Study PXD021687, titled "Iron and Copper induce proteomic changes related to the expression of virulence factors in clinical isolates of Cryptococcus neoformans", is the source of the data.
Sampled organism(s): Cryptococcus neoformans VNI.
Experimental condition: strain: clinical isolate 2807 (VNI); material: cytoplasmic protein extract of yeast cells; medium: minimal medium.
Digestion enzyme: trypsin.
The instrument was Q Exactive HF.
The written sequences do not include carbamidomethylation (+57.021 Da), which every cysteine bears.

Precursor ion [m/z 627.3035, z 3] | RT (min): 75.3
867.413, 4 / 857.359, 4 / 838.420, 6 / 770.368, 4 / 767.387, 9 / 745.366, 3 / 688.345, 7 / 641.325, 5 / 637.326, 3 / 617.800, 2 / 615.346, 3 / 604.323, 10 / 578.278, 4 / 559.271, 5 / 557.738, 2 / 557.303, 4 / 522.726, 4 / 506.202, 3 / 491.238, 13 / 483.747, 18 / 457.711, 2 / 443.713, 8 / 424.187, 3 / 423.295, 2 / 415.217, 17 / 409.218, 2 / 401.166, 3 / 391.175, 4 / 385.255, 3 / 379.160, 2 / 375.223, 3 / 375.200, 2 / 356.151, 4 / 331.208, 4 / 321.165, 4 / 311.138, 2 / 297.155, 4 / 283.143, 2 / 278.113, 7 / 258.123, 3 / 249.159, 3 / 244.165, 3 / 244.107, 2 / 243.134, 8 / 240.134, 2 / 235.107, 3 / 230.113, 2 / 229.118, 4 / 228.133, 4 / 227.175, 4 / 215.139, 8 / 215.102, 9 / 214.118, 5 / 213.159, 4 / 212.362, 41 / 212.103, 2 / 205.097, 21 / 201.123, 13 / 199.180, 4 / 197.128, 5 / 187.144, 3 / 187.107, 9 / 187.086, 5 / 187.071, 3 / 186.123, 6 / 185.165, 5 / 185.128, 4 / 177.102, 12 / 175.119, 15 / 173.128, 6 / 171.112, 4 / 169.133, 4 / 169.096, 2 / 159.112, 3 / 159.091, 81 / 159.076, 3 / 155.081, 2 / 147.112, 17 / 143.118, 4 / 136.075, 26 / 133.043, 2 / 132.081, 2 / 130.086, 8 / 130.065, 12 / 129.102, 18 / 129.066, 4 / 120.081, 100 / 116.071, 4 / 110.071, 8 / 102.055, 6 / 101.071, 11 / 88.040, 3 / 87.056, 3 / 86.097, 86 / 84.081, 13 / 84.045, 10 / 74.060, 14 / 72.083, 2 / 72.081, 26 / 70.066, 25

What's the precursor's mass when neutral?
It comes to 1878.889 Da, via (m/z − 1.00728) × 3.

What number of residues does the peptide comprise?
Residues: 16.

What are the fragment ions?
y1 +K: 147.112
y1++: 74.060
y3 +ID: 375.223
y5 +HE: 641.325
y5++: 321.165
y6 +E: 770.368
y8++ +PV: 483.747
y11++ +HGL: 637.326
y13++ +DT: 745.366
y14+++ +W: 559.271
y15+++ +G: 578.278
b2 +FG: 205.097
b3 +W: 391.175
b4 +D: 506.202
b7++ +THG: 401.166
b8++ +L: 457.711
y1-H2O: 129.102
y1-NH3: 130.086
b2-H2O: 187.086
a2: 177.102
int GL-CO: 143.118
int PV-CO: 169.133
int GL: 171.112
int PV: 197.128
int VE-CO: 201.123
int EI-CO: 215.139
int VE: 229.118
int EI: 243.134
int GW: 244.107
int THGL: 409.218
Imm-P: 70.066
Imm-V: 72.081
Imm-E-H2O: 84.045
Imm-K-NH3: 84.081
Imm-L/I: 86.097
Imm-D: 88.040
Imm-E: 102.055
Imm-H: 110.071
Imm-F: 120.081
Imm-W: 159.091

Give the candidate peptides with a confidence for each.
FGWDTHGLPVEHEIDK (0.99)